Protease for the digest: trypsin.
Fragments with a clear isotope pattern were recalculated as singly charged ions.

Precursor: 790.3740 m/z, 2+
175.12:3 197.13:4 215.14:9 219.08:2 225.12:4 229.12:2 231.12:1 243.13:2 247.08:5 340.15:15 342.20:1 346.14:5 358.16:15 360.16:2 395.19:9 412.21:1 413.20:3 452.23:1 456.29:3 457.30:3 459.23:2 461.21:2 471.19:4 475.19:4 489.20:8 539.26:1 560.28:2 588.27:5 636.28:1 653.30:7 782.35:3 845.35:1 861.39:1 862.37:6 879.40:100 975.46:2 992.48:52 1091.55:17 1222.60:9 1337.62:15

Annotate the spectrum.
| m/z | ion |
|---|---|
| 879.40 | y7 |
| 992.48 | y8 |
| 1091.55 | y9 |
| 358.16 | b3 |
| 340.15 | b3-18 |
| 1337.62 | y11 |
| 215.14 | a2 |
| 1222.60 | y10 |
| 489.20 | b4 |
| 653.30 | y5 |
| 862.37 | y7-17 |
| 247.08 | int DM |
| 588.27 | b5 |
| 346.14 | int DMV |
| 225.12 | b2-18 |
| 471.19 | b4-18 |
| 782.35 | y6 |
| 175.12 | y1 |
| 243.13 | b2 |
| 461.21 | a4 |
| 560.28 | a5 |
| 975.46 | y8-17 |
| 360.16 | int IDM |
| 229.12 | int ID |
| 219.08 | int DM-28 |
| 459.23 | int IDMV |
| 861.39 | y7-18 |
| 539.26 | y4 |
| 636.28 | y5-17 |
| 452.23 | y3 |
| 231.12 | int MV |

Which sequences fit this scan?
EIDMVLPENSYNR, almost certain, 99%

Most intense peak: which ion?
m/z 879.40 represents y7, namely the last 7 residues (PENSYNR), charge 1+.